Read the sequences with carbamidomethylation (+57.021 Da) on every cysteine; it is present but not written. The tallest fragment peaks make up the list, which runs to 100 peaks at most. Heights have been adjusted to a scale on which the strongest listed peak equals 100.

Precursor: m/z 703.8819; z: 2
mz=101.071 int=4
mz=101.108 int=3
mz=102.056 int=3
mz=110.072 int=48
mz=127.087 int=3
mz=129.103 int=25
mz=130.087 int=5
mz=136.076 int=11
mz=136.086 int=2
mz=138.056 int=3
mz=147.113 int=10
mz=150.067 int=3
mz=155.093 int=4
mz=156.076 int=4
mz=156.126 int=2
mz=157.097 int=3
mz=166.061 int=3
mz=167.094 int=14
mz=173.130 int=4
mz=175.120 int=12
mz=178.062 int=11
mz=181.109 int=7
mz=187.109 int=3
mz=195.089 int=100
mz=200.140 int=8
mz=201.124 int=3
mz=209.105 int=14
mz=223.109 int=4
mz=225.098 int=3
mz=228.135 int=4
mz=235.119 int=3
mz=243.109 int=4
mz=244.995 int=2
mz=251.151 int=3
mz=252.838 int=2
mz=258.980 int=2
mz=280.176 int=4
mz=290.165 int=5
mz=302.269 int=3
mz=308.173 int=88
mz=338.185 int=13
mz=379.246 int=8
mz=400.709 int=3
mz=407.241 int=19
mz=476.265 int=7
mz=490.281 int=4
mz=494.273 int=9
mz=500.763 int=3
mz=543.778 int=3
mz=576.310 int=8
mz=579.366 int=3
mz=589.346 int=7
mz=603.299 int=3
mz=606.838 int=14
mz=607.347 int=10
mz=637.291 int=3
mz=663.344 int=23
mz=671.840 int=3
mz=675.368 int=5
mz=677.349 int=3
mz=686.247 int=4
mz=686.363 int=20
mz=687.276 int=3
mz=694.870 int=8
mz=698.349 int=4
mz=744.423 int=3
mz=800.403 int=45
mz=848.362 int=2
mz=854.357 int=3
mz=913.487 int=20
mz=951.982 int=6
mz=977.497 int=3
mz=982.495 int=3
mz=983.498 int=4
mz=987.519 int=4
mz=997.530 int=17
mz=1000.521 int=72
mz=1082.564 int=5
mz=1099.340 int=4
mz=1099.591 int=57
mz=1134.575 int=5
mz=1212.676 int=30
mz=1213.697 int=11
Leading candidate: GHLVSIHSSSLNR
Estimated probability: 0.99
Molecular formula: C59H99N21O19; Calculated mass: 1405.7426 Da; Mass error: +4.7 ppm; Backbone bonds with an ion: 9 of 12; Protein: C-type lectin domain-containing protein (LOC100147109, A0A3Q2I1Y5); Position in protein: 134-146; Organism: Equus caballus; Residues the ladder does not order: S9-N12
Fragment assignments:
110.072,H immonium
167.094,a2
173.130,internal SI-CO
175.120,y1
187.109,internal VS
195.089,b2
200.140,internal LN-CO
201.124,internal SI
225.098,internal HS
228.135,internal LN
251.151,internal HL
280.176,a3
290.165,b3-H2O
308.173,b3
338.185,internal SIH
379.246,a4
400.709,y7(2+)
407.241,b4
476.265,b5-H2O
494.273,b5
500.763,y9(2+)
576.310,y5
589.346,b6-H2O
606.838,y11(2+)
663.344,y6
675.368,y12(2+)
694.870,prec-H2O(2+)
744.423,b7
800.403,y7
913.487,y8
982.495,y9-H2O
983.498,y9-NH3
987.519,b10-H2O
1000.521,y9
1082.564,y10-NH3
1099.591,y10
1212.676,y11

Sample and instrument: Sample source (organism): Equus caballus. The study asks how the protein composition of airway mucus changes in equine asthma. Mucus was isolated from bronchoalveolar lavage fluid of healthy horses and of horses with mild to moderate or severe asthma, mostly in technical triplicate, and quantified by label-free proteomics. Recorded for this sample: material: airway mucus from bronchoalveolar lavage fluid; extract: Alcian Blue precipitated mucus pellet, FASP tryptic digest. Enzymatic digestion was performed using trypsin. The instrument in this experiment was Q Exactive HF; ions were fragmented by HCD.